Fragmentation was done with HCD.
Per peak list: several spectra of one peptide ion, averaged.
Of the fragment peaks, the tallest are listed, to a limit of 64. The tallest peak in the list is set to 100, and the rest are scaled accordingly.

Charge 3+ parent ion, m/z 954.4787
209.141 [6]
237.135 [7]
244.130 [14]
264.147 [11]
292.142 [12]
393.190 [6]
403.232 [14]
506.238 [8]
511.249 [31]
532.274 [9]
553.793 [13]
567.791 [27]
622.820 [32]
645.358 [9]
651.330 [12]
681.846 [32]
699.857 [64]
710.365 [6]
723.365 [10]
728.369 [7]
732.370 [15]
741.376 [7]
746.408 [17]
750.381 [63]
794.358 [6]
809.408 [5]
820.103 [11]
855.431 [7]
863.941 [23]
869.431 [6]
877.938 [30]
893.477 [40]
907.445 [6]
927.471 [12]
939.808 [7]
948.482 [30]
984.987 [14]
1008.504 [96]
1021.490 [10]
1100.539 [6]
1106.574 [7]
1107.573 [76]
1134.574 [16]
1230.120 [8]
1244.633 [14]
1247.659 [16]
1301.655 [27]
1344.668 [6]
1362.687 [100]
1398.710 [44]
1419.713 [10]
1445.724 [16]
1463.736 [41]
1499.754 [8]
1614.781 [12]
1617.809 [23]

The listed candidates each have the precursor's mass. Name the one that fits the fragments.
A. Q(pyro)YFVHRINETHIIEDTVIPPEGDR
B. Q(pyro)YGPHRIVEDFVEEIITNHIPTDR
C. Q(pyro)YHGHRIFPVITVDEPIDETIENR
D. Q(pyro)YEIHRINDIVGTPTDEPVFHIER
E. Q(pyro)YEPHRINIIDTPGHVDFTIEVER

Q(pyro)YEPHRINIIDTPGHVDFTIEVER, labeled E.

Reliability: almost certain
Identified fragments: HV-CO internal at 209.141, HV internal at 237.135, PGH internal at 292.142, TPGH internal at 393.190, y(3) at 403.232, PGHVD internal at 506.238, b(8)++ at 511.249, y(4) at 532.274, b(9)++ at 567.791, y(10)++ at 622.820, y(5) at 645.358, y(11)++ at 651.330, b(11)++ at 681.846, y(12)++ at 699.857, b(12)-H2O++ at 723.365, b(12)++ at 732.370, y(13)-H2O++ at 741.376, y(6) at 746.408, y(13)++ at 750.381, b(6) at 794.358, b(14)++ at 809.408, y(21)+++ at 820.103, y(15)-H2O++ at 855.431, b(15)-NH3++ at 869.431, b(15)++ at 877.938, y(7) at 893.477, b(7) at 907.445, b(16)++ at 927.471, precursor-H2O+++ at 948.482, b(17)++ at 984.987, y(8) at 1008.504, b(8) at 1021.490, b(19)-NH3++ at 1100.539, a(9) at 1106.574, y(9) at 1107.573, b(9) at 1134.574, b(21)++ at 1230.120, y(10) at 1244.633, b(10) at 1247.659, y(11) at 1301.655, b(11)-H2O at 1344.668, b(11) at 1362.687, y(12) at 1398.710, b(12)-H2O at 1445.724, b(12) at 1463.736, y(13) at 1499.754, y(14) at 1614.781, b(14) at 1617.809